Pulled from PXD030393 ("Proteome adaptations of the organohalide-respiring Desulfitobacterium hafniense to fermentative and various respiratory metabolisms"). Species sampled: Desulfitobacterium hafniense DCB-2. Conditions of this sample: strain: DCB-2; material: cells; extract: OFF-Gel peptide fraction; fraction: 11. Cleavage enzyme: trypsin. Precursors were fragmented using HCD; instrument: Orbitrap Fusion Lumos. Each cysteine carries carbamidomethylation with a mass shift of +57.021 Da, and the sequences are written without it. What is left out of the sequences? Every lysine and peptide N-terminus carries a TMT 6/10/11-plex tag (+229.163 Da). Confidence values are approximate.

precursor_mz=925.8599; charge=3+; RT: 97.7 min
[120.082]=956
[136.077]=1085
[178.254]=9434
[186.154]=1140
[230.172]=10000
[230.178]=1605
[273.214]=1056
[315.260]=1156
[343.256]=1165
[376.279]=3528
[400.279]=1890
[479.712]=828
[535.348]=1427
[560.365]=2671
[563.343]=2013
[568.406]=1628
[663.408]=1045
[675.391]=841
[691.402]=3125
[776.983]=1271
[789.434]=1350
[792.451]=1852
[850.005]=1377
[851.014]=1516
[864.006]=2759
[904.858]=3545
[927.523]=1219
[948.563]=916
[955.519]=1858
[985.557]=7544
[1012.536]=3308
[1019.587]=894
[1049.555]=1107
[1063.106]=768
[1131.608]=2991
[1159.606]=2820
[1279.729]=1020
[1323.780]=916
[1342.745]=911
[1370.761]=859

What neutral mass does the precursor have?
The m/z less the proton mass (1.00728), all multiplied by 3, is 2774.558 Da.

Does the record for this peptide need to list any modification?
Yes, oxidation on M16.

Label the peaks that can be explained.
376.279 [y1], 1049.555 [y7], 343.256 [b1], 400.279 [b2], 563.343 [b3], 691.402 [b4], 792.451 [b5], 955.519 [b6], 1012.536 [b7], 1159.606 [b8], 864.006 [b11 2+], 560.365 [y3-CH4SO], 675.391 [y4-CH4SO], 789.434 [y5-CH4SO], 985.557 [y7-CH4SO], 315.260 [a1], 535.348 [a3], 663.408 [a4], 927.523 [a6], 1131.608 [a8], 568.406 [internal PLK], 120.082 [imm F], 136.077 [imm Y], 230.172 [whole tag]

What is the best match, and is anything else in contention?
LGYQTYGFPLKPVNDM[Oxidation]TK (high)